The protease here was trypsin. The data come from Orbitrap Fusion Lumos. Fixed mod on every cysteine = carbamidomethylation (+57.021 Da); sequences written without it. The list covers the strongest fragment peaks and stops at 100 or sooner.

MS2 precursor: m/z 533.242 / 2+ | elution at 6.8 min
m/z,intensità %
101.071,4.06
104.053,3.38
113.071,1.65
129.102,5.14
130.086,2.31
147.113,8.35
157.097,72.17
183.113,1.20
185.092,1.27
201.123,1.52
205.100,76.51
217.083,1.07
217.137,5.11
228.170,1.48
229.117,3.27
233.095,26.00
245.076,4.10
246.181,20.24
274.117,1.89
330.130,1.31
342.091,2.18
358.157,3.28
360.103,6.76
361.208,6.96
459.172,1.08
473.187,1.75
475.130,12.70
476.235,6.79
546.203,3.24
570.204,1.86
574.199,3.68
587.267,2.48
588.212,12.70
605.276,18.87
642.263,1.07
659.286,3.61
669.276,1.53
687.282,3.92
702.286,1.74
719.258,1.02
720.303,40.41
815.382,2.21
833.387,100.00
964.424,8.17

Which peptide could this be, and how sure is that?
1) TMLDEDDVK (prob. 99%)

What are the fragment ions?
imm. M (104.053), y1-H2O (129.102), y1-NH3 (130.086), y1 (147.113), internal-LD-CO (201.123), a2 (205.100), internal-DE-CO (217.083), y2-H2O (228.170), internal-LD (229.117), b2 (233.095), internal-DE (245.076), y2 (246.181), internal-DDV (330.130), internal-DED-H2O (342.091), internal-DED (360.103), y3 (361.208), internal-EDDV (459.172), internal-LDED (473.187), internal-DEDD (475.130), y4 (476.235), y5-H2O (587.267), y5 (605.276), y6 (720.303), y7-H2O (815.382), y7 (833.387), y8 (964.424)